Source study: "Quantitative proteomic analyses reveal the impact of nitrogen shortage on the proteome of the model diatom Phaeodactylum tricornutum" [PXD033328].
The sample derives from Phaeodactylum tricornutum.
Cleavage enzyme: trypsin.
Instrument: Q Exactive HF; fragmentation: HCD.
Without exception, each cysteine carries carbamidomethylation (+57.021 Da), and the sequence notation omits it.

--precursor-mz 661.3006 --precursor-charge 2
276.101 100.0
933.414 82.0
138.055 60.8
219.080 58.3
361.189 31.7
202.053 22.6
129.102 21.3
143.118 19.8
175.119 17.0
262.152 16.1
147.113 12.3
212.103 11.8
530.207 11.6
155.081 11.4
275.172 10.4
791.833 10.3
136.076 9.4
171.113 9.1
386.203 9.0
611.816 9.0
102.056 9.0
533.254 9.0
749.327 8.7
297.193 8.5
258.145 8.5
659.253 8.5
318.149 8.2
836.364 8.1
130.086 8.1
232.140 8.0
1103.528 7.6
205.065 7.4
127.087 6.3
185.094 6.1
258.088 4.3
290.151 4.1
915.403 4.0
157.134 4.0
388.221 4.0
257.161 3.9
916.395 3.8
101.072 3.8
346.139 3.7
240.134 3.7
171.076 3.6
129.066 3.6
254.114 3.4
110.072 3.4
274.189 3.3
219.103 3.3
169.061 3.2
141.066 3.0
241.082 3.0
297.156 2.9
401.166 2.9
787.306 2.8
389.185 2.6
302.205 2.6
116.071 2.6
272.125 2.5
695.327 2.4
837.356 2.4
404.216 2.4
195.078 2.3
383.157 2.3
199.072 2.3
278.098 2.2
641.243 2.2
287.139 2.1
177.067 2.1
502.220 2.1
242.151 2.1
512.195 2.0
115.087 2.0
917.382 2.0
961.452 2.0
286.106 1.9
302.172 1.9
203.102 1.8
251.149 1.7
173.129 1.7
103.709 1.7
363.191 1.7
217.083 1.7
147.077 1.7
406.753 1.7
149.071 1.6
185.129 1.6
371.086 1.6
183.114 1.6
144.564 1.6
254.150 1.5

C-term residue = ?
Lysine, K.

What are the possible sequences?
AM(+15.99)GLPSSEEEQK
Match confidence: 99%
Other contenders: none close

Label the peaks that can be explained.
- y1 +K, 147.113
- y2 +Q, 275.172
- y3 +E, 404.216
- y4 +E, 533.254
- y6 +SE, 749.327
- y7 +S, 836.364
- y8 +P, 933.414
- y10 +GL, 1103.528
- b2 +AM(+15.99), 219.080
- b3 +G, 276.101
- b4 +L, 389.185
- y1-H2O, 129.102
- y1-NH3, 130.086
- y2-H2O, 257.161
- y2-NH3, 258.145
- y3-H2O, 386.203
- y8-H2O, 915.403
- y8-NH3, 916.395
- b2-CH4SO, 155.081
- b3-CH4SO, 212.103
- b3-H2O, 258.088
- a4, 361.189
- internal-GL-CO, 143.118
- internal-GL, 171.113
- internal-PS, 185.094
- internal-SE-H2O, 199.072
- internal-M(+15.99)G, 205.065
- internal-SE, 217.083
- internal-PSS-H2O, 254.114
- internal-PSS, 272.125
- internal-M(+15.99)GL, 318.149
- internal-PSSE, 401.166
- internal-PSSEE, 530.207
- internal-PSSEEE, 659.253
- imm. Q, 101.072
- imm. E, 102.056